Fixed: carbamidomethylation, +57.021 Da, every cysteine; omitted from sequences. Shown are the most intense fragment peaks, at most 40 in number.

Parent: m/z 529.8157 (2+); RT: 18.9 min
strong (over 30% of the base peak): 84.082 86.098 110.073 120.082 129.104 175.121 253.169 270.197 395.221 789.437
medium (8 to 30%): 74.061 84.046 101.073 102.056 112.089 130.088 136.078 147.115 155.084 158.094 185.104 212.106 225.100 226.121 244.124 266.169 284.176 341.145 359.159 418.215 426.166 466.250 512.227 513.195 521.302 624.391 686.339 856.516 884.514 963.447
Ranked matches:
* IRPGLSPYR | 0.50
Matched peaks:
175.121	y1
789.437	y7
395.221	y7(2+)
270.197	b2
624.391	b6
884.514	b8
158.094	y1-NH3
418.215	y3-NH3
253.169	b2-NH3
856.516	a8
521.302	parent-NH3(2+)
155.084	int(PG)
86.098	imm(L/I)
112.089	imm(R-NH3)
136.078	imm(Y)

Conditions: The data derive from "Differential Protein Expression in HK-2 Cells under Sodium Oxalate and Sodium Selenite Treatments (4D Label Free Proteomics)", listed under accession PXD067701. Taxonomy: Homo sapiens. Human proximal tubular HK-2 cells were exposed to sodium oxalate (with sodium selenite also studied) to investigate oxalate-induced injury and ferroptosis by label-free proteomics. These runs hold untreated HK-2 cells and sodium oxalate-treated cells, three replicates each. Experimental condition: strain: HK-2; material: cells; treatment: sodium oxalate. Enzymatic digestion was performed using trypsin. Fragmentation by HCD; spectra measured on Q Exactive.